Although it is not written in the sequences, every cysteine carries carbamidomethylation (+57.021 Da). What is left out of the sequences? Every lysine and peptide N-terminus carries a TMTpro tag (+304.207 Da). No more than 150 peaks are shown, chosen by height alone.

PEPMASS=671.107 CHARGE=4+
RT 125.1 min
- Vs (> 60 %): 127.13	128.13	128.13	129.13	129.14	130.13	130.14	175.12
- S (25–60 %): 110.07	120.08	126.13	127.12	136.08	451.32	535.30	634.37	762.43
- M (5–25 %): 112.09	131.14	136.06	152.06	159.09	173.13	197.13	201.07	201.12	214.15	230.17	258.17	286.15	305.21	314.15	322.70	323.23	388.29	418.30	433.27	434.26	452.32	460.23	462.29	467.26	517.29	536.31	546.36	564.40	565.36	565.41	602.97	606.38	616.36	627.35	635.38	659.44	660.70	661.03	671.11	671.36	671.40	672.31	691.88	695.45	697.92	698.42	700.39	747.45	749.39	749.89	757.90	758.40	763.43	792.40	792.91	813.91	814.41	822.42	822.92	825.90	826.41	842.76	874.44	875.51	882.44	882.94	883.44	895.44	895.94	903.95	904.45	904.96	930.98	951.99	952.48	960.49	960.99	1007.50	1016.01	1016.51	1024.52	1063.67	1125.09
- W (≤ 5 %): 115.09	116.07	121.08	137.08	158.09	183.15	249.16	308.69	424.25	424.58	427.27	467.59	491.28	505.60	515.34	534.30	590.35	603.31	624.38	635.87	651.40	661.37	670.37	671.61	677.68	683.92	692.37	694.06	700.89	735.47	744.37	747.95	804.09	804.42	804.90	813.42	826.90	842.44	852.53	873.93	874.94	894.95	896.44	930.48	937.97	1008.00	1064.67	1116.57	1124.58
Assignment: ETVQLYEDEVRELEEALRR - high
Modified residues: only the fixed ones
Share of listed intensity explained: 70%
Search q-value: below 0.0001
Order not shown by the fragments: V10-E14, A16-R18
Fragment ions:
- 175.12: y(1)+
- 515.34: y(4)+
- 258.17: y(4)++
- 322.70: y(5)++
- 635.87: y(10)++
- 424.25: y(10)+++
- 700.39: y(11)++
- 467.26: y(11)+++
- 757.90: y(12)++
- 505.60: y(12)+++
- 822.42: y(13)++
- 903.95: y(14)++
- 602.97: y(14)+++
- 960.49: y(15)++
- 1024.52: y(16)++
- 1124.58: y(18)++
- 434.26: b(1)+
- 535.30: b(2)+
- 634.37: b(3)+
- 762.43: b(4)+
- 875.51: b(5)+
- 158.09: y(1)-NH3+
- 627.35: y(5)-NH3+
- 691.88: y(11)-NH3++
- 749.39: y(12)-NH3++
- 813.42: y(13)-H2O++
- 813.91: y(13)-NH3++
- 894.95: y(14)-H2O++
- 895.44: y(14)-NH3++
- 951.99: y(15)-NH3++
- 1016.01: y(16)-NH3++
- 517.29: b(2)-H2O+
- 616.36: b(3)-H2O+
- 606.38: a(3)+
- 671.11: prec++++
- 173.13: int(TV-CO)
- 201.12: int(TV)
- 112.09: R-NH3 immonium
- 136.08: Y immonium
- 305.21: whole tag
- 126.13: reporter
- 127.12: reporter
- 127.13: reporter
- 128.13: reporter
- 128.13: reporter
- 129.13: reporter
- 129.14: reporter
- 130.13: reporter
- 130.14: reporter
- 131.14: reporter
- 137.08: Y immonium isotope
- 424.58: y(10)+++ isotope
- 467.59: y(11)+++ isotope
- 536.31: b(2)+ isotope
- 603.31: y(14)+++ isotope
- 635.38: b(3)+ isotope
- 671.36: prec++++ isotope
- 671.61: prec++++ 2nd isotope
- 692.37: y(11)-NH3++ isotope
- 700.89: y(11)++ isotope
- 749.89: y(12)-NH3++ isotope
- 758.40: y(12)++ isotope
- 763.43: b(4)+ isotope
- 814.41: y(13)-NH3++ isotope
- 822.92: y(13)++ isotope
- 895.94: y(14)-NH3++ isotope
- 896.44: y(14)-NH3++ 2nd isotope
- 904.45: y(14)++ isotope
- 904.96: y(14)++ 2nd isotope
- 952.48: y(15)-NH3++ isotope
- 960.99: y(15)++ isotope
- 1016.51: y(16)-NH3++ isotope
- 1125.09: y(18)++ isotope

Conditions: In terms of species, the sample is from Homo sapiens. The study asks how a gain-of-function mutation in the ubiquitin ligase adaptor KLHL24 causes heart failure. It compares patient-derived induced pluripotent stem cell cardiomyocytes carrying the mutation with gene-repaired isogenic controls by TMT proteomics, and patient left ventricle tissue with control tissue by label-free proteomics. The digestion used trypsin. Precursors were fragmented using HCD; instrument: Orbitrap Exploris 480.